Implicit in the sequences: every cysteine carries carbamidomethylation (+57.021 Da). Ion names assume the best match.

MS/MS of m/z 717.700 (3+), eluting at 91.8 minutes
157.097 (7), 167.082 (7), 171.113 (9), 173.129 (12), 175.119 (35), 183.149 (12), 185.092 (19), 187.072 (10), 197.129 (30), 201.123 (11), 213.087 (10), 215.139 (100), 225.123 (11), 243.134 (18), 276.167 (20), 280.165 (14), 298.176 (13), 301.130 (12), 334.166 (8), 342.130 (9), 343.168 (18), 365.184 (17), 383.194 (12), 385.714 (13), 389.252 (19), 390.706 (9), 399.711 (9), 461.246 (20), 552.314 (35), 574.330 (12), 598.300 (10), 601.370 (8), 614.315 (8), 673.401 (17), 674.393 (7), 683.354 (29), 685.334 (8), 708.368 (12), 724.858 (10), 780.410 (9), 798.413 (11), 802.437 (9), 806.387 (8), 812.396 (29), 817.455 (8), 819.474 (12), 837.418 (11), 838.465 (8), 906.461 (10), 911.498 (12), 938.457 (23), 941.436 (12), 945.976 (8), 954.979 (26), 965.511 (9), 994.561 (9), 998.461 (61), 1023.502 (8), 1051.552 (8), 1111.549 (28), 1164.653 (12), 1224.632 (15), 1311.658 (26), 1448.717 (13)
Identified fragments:
m/z 175.119: y1
m/z 276.167: y2
m/z 389.252: y3
m/z 552.314: y4
m/z 683.354: y5
m/z 812.396: y6
m/z 941.436: y7
m/z 998.461: y8
m/z 1111.549: y9
m/z 1224.632: y10
m/z 1311.658: y11
m/z 1448.717: y12
m/z 724.858: y12^2
m/z 806.387: y13^2
m/z 906.461: y15^2
m/z 954.979: y16^2
m/z 243.134: b2
m/z 938.457: b16^2
m/z 945.976: y16-H2O^2
m/z 225.123: b2-H2O
m/z 215.139: a2
m/z 157.097: internal-PS-CO
m/z 167.082: internal-PS-H2O
m/z 171.113: internal-LG
m/z 173.129: internal-SI-CO
m/z 185.092: internal-PS
m/z 187.072: internal-GE
m/z 201.123: internal-SI
m/z 280.165: internal-LPS-H2O
m/z 298.176: internal-LPS
m/z 301.130: internal-YH
m/z 598.300: internal-PSIYH
m/z 685.334: internal-PSIYHS
Ranked matches: {"ELPSIYHSLLGEEMYLTR": "99%"}
Modifications: none
Calculated monoisotopic mass: 2150.0718 Da
Intensity explained: 65%
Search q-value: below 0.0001
Order taken from the database: E1-L2, S4-I5

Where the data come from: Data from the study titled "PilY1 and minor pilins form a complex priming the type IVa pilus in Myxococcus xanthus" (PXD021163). Sample species: Myxococcus xanthus DK 1622. Digestion enzyme: trypsin. The mass spectrometer used for acquisition was Q Exactive.